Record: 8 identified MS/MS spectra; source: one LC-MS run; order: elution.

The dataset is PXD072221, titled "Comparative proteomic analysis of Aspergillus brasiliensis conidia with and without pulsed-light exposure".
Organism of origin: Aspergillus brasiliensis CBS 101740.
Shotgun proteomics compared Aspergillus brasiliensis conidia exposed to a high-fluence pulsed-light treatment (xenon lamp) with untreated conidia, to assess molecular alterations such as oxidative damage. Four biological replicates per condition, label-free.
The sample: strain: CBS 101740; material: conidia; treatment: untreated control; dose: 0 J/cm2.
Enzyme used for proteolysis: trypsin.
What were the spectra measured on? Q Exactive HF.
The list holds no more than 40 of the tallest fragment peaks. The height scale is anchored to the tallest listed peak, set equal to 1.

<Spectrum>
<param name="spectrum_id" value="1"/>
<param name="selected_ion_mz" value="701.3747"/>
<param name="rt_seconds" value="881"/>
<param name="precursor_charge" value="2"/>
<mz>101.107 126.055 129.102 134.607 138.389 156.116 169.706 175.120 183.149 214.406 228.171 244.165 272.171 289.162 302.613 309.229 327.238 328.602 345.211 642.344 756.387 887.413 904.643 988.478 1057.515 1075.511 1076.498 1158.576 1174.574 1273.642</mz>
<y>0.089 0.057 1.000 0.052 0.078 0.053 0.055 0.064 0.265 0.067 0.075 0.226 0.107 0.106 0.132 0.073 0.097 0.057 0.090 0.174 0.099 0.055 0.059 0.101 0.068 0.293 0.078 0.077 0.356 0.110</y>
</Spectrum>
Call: KVVSTMNPAETPK
P(correct): 0.99
Explained peaks: 244.165 y2, 345.211 y3, 642.344 y6, 756.387 y7, 887.413 y8, 988.478 y9, 1075.511 y10, 1174.574 y11, 1273.642 y12, 228.171 b2, 327.238 b3, 1057.515 b10, 1158.576 b11, 129.102 y1-H2O, 309.229 b3-H2O, 101.107 a1

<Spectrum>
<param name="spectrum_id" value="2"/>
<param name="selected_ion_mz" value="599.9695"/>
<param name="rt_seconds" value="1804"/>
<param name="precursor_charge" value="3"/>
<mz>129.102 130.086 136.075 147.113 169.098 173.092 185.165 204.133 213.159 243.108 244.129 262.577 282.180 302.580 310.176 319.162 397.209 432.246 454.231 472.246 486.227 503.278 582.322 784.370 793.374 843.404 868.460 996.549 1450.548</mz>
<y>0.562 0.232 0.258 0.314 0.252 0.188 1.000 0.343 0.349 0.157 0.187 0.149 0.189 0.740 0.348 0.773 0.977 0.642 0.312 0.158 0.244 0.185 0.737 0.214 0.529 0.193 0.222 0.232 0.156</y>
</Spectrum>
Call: IVTDEDEKAMDKIYK
P(correct): 0.90
Explained peaks: 147.113 y1, 310.176 y2, 868.460 y7, 996.549 y8, 793.374 y13(2+), 213.159 b2, 129.102 y1-H2O, 130.086 y1-NH3, 784.370 y13-H2O(2+), 185.165 a2, 136.075 immonium Y

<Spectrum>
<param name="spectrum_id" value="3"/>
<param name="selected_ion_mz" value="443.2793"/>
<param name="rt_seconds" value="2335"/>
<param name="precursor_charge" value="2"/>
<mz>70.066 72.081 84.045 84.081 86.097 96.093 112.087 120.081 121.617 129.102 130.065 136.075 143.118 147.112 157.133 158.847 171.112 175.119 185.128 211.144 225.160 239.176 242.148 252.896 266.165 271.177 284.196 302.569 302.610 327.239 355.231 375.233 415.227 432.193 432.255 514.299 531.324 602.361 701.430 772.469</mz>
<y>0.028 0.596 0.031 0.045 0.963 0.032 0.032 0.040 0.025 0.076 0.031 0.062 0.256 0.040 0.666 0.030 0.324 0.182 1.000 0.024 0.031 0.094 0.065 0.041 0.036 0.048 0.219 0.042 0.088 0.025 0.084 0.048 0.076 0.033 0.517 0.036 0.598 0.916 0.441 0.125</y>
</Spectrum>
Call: LAVAVGSLR
P(correct): 0.99
Explained peaks: 175.119 y1, 375.233 y3, 432.255 y4, 531.324 y5, 266.165 y5(2+), 602.361 y6, 701.430 y7, 772.469 y8, 185.128 b2, 284.196 b3, 355.231 b4, 271.177 y2-NH3, 415.227 y4-NH3, 514.299 y5-NH3, 157.133 a2, 327.239 a4, 143.118 int AV-CO, 171.112 int AV, 242.148 int AVA, 72.081 immonium V, 86.097 immonium L/I, 112.087 immonium R-NH3

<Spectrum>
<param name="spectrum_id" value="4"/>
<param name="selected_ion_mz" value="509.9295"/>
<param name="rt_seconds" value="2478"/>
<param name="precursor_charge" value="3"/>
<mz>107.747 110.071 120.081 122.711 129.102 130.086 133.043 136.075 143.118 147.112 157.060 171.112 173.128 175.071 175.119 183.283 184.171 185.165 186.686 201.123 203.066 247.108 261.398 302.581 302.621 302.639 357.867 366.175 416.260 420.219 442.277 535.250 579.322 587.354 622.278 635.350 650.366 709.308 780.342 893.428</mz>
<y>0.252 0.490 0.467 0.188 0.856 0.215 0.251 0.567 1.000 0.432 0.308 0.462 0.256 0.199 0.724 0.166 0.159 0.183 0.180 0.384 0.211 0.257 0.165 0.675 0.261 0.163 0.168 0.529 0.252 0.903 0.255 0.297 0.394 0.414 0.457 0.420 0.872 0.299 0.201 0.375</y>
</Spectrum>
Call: GLDIHVIASSDSTGR
P(correct): 0.99
Explained peaks: 175.119 y1, 420.219 y4, 535.250 y5, 622.278 y6, 709.308 y7, 780.342 y8, 893.428 y9, 171.112 b2, 635.350 b6, 302.639 y6-H2O(2+), 143.118 a2, 366.175 int DIH, 110.071 immonium H

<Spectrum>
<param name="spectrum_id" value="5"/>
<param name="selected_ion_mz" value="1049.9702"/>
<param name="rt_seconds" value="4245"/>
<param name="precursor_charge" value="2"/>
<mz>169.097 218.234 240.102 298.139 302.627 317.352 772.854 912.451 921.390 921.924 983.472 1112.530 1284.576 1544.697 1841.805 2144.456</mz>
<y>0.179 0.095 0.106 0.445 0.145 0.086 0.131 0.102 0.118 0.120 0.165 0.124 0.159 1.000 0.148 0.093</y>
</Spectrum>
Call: EQPAEPYGDEAFQFVESR
P(correct): 0.90
Explained peaks: 912.451 y7, 1112.530 y9, 1284.576 y11, 1544.697 y13, 772.854 y13(2+), 1841.805 y16, 169.097 int PA, 298.139 int PAE

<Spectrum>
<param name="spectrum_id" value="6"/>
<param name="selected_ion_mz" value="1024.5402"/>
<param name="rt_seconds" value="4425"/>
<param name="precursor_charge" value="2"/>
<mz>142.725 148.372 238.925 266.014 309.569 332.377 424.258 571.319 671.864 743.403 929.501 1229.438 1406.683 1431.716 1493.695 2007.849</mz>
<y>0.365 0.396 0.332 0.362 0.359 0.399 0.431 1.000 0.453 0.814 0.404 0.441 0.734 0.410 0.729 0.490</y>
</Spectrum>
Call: LLTNLSSFDQSVATPALDR
P(correct): 0.90
Explained peaks: 571.319 y5, 743.403 y7, 929.501 y9, 1406.683 y13, 1493.695 y14, 424.258 b4-H2O

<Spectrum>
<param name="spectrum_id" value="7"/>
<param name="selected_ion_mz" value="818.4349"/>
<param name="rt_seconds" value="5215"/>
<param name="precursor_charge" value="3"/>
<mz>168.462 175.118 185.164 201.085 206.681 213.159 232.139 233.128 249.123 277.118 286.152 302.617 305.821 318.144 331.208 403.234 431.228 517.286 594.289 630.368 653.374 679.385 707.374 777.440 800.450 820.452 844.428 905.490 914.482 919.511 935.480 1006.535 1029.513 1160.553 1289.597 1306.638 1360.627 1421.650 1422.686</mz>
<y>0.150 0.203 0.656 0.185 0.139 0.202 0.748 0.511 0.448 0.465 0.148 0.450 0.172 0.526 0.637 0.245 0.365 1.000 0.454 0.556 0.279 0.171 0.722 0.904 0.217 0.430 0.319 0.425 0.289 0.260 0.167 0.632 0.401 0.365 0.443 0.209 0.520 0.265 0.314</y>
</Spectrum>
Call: IVPYGLYLIDDGQTQFLWVGR
P(correct): 0.99
Explained peaks: 175.118 y1, 232.139 y2, 331.208 y3, 517.286 y4, 630.368 y5, 777.440 y6, 905.490 y7, 1006.535 y8, 1306.638 y11, 1421.650 y12, 213.159 b2, 919.511 b8, 1289.597 y11-NH3, 185.164 a2, 286.152 int WV, 318.144 int PYG, 431.228 int PYGL, 594.289 int PYGLY, 707.374 int PYGLYL

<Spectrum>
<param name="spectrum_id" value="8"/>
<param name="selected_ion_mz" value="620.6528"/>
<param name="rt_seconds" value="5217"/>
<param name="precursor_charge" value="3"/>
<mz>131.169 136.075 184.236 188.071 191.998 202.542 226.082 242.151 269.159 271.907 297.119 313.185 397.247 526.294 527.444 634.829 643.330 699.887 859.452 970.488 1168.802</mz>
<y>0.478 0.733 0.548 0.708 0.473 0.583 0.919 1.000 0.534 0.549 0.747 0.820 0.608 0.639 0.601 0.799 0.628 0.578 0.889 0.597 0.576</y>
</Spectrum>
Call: ENAFLQAVQWFKEHL
P(correct): 0.90
Explained peaks: 269.159 y2, 526.294 y4, 859.452 y6, 643.330 y10(2+), 699.887 y11(2+), 970.488 y7-NH3, 634.829 y10-NH3(2+), 226.082 b2-H2O, 297.119 b3-H2O, 313.185 int LQA